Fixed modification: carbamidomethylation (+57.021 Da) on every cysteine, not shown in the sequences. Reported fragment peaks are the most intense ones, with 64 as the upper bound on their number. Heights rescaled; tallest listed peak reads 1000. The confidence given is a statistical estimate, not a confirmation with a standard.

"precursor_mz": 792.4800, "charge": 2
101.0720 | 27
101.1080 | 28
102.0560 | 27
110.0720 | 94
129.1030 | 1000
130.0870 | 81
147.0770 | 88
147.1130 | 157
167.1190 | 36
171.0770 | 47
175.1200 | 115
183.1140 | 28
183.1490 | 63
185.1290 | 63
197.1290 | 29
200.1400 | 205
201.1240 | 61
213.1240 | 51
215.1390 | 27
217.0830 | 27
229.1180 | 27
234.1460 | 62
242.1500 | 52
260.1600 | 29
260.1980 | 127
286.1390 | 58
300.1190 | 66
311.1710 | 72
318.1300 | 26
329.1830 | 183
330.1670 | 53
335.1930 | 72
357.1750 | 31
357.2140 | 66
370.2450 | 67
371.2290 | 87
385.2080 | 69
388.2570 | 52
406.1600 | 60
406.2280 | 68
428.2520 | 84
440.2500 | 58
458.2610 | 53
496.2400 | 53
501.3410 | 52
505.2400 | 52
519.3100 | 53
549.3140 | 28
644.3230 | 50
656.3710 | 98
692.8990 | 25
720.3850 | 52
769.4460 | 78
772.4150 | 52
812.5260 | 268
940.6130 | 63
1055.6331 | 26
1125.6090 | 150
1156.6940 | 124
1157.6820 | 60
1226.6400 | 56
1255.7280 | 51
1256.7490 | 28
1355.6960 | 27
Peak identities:
m/z 147.1130: y1
m/z 260.1980: y2
m/z 388.2570: y3
m/z 501.3410: y4
m/z 812.5260: y7
m/z 940.6130: y8
m/z 1156.6940: y10
m/z 692.8990: y12^2
m/z 200.1400: b2
m/z 329.1830: b3
m/z 428.2520: b4
m/z 644.3230: b6
m/z 772.4150: b7
m/z 129.1030: y1-H2O
m/z 130.0870: y1-NH3
m/z 370.2450: y3-H2O
m/z 371.2290: y3-NH3
m/z 183.1140: b2-NH3
m/z 311.1710: b3-H2O
m/z 330.1670: int EVT
m/z 357.2140: int KEV
m/z 458.2610: int KEVT
m/z 101.0720: imm(Q)
m/z 101.1080: imm(K)
m/z 102.0560: imm(E)
Candidate sequences:
  AKEVTDKPTLIQLK: 90%
Modifications: none; Formula: C71H126N18O22; Calculated monoisotopic mass: 1582.9294 Da; Mass error: +10.1 ppm; Backbone bonds with an ion: 9 of 13; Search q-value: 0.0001; Protein's organism: Neurospora crassa; Residues whose order the peaks leave open: A1-K2, T5-D6, P8-L10

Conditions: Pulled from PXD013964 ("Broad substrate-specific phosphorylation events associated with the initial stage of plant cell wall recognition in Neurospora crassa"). Organism: Neurospora crassa. Recorded for this sample: strain: FGSC 2489; genotype: wild type; medium: Vogel's salts, pre-grown on 2% sucrose; treatment: D-xylose; dose: 2 mM; time: 2 minute. Enzyme used for proteolysis: trypsin. Measurements were performed with Q Exactive as the instrument.